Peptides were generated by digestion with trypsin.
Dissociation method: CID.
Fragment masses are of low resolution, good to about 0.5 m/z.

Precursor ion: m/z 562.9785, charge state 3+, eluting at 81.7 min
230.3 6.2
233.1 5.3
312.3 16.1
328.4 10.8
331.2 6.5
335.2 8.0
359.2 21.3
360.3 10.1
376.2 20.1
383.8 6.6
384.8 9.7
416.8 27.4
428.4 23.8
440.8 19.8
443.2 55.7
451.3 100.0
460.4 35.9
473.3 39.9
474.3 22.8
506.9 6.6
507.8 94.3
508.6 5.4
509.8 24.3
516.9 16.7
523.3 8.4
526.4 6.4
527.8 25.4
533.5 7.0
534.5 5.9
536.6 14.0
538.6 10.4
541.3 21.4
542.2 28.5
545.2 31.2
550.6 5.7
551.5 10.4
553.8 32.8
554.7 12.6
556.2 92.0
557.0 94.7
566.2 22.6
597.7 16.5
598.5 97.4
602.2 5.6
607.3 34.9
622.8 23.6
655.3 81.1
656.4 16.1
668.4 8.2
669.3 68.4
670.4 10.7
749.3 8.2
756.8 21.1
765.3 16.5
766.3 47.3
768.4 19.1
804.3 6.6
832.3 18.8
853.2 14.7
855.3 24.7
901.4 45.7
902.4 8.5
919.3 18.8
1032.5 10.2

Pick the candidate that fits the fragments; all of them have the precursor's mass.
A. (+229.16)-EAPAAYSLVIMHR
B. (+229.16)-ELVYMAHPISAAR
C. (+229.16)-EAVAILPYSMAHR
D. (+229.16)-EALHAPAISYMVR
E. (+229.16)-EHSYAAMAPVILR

Answer: A

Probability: 0.99
Labelled peaks: {"y2": 312.3, "y3": 443.2, "y4": 556.2, "y5": 655.3, "y6": 768.4, "y6(2+)": 384.8, "y7": 855.3, "y7(2+)": 428.4, "y8(2+)": 509.8, "y9(2+)": 545.2, "b1": 359.2, "b4": 598.5, "b5": 669.3, "b5(2+)": 335.2, "b6": 832.3, "b6(2+)": 416.8, "b7": 919.3, "b7(2+)": 460.4, "b8": 1032.5, "b8(2+)": 516.9, "b9(2+)": 566.2, "b10(2+)": 622.8, "b12(2+)": 756.8, "b7-H2O(2+)": 451.3, "b8-H2O(2+)": 507.8, "a1": 331.2, "prec-H2O(3+)": 557.0, "y5 M+1": 656.4, "b5 M+1": 670.4}